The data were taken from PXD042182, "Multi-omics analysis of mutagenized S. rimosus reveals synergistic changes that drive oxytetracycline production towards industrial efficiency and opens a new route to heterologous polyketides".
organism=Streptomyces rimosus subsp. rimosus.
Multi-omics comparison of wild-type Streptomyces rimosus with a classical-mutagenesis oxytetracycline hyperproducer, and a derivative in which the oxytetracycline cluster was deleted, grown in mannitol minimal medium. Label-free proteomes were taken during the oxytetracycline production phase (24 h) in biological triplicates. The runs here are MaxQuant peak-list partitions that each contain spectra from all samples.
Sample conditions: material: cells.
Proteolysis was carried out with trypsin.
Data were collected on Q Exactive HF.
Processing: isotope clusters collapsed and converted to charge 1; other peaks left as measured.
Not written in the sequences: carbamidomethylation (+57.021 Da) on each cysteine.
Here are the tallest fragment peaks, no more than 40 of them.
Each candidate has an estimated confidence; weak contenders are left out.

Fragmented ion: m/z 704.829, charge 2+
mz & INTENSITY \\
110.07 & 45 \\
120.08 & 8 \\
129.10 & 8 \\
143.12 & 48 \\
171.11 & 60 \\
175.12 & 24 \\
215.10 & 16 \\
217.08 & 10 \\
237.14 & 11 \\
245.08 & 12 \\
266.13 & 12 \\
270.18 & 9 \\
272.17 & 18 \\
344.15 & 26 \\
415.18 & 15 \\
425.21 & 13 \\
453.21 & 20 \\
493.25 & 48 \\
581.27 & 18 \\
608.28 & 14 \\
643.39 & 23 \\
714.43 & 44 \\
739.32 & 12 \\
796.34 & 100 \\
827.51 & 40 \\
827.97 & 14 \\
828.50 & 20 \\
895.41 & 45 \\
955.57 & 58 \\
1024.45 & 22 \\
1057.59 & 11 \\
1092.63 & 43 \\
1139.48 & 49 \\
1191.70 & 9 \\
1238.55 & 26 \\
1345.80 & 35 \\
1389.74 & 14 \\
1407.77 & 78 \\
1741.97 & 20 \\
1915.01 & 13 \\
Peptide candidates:
1) AVVDEVGMDGFNR (0.99)
Modified residues: none
Matched intensity: 48%
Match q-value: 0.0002
Protein's organism: Streptomyces rimosus
Residues the ladder does not order: A1-V2, G10-N12
Fragment assignments: 175.12 -> y1, 493.25 -> y4, 608.28 -> y5, 739.32 -> y6, 796.34 -> y7, 895.41 -> y8, 1024.45 -> y9, 1139.48 -> y10, 1238.55 -> y11, 171.11 -> b2, 270.18 -> b3, 143.12 -> a2, 215.10 -> int(VD), 217.08 -> int(DE-CO), 245.08 -> int(DE), 344.15 -> int(VDE), 120.08 -> immonium F